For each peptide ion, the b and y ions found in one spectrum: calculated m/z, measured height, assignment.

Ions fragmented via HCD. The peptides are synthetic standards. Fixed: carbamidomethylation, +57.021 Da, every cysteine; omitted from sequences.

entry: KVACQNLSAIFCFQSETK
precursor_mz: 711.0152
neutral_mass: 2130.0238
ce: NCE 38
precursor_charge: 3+
peaks:
  147.1128: 82  # y1
  248.1605: 55  # y2
  294.1521: 13  # b5²⁺
  299.2078: 20  # b3
  351.1736: 14  # b6²⁺
  370.1847: 8  # y6²⁺
  377.2031: 19  # y3
  451.2317: 9  # b8²⁺
  459.2384: 14  # b4
  464.2351: 99  # y4
  523.7342: 9  # y8²⁺
  592.2937: 38  # y5
  701.3399: 69  # b6
  739.3621: 94  # y6
  814.4240: 19  # b7
  899.3928: 90  # y7
  972.4931: 100  # b9
  1046.4612: 97  # y8
  1085.5771: 14  # b10
  1159.5452: 19  # y9
  1317.6144: 9  # y11

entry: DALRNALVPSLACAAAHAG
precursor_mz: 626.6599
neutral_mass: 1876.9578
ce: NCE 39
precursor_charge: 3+
peaks:
  147.0764: 4  # y2
  187.0713: 11  # b2
  284.1353: 45  # y3
  300.1554: 5  # b3
  321.1719: 13  # b6²⁺
  329.1423: 3  # y7²⁺
  355.1725: 12  # y4
  426.2096: 17  # y5
  456.2565: 9  # b4
  497.2467: 16  # y6
  513.2453: 8  # y11²⁺
  570.2994: 12  # b5
  641.3365: 57  # b6
  657.2773: 16  # y7
  728.3145: 19  # y8
  754.4206: 100  # b7
  841.3985: 9  # y9
  853.4890: 65  # b8
  928.4305: 8  # y10
  1025.4833: 12  # y11
  1037.5739: 8  # b10

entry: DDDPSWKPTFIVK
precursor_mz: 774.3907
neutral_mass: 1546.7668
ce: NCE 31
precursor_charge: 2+
peaks:
  147.1128: 24  # y1
  231.0612: 11  # b2
  246.1812: 24  # y2
  346.0881: 11  # b3
  359.2653: 5  # y3
  443.1409: 3  # b4
  506.3337: 3  # y4
  509.8078: 2  # y8²⁺
  530.1729: 5  # b5
  553.3239: 4  # y9²⁺
  601.8502: 100  # y10²⁺
  659.3637: 12  # y11²⁺
  704.4341: 49  # y6
  716.2522: 6  # b6
  716.8772: 6  # y12²⁺
  832.5291: 25  # y7
  1018.6084: 9  # y8
  1042.4476: 3  # b9
  1105.6405: 9  # y9
  1189.5160: 12  # b10
  1202.6932: 7  # y10
  1302.6001: 8  # b11
  1401.6685: 2  # b12

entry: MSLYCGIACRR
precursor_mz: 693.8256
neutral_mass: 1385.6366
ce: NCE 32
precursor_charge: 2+
peaks:
  175.1190: 100  # y1
  219.0798: 42  # b2
  331.2201: 5  # y2
  332.1638: 39  # b3
  366.7003: 7  # y6²⁺
  446.7156: 12  # y7²⁺
  491.2507: 5  # y3
  495.2272: 6  # b4
  528.2473: 24  # y8²⁺
  562.2878: 10  # y4
  584.7893: 30  # y9²⁺
  628.3054: 27  # y10²⁺
  675.3719: 3  # y5
  712.2793: 3  # b6
  732.3934: 11  # y6
  825.3633: 3  # b7
  892.4240: 12  # y7
  1055.4873: 9  # y8
  1212.5322: 15  # b10

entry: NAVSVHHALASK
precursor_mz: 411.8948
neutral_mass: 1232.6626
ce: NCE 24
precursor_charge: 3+
peaks:
  147.1128: 7  # y1
  186.0873: 25  # b2
  234.1448: 9  # y2
  285.1557: 9  # b3
  305.1819: 6  # y3
  313.6847: 8  # y6²⁺
  382.2141: 41  # y7²⁺
  418.2660: 5  # y4
  431.7483: 14  # y8²⁺
  471.2562: 1  # b5
  475.2643: 100  # y9²⁺
  489.3031: 10  # y5
  524.7985: 90  # y10²⁺
  560.3171: 23  # y11²⁺
  626.3621: 25  # y6
  763.4210: 9  # y7
  862.4894: 2  # y8
  949.5214: 3  # y9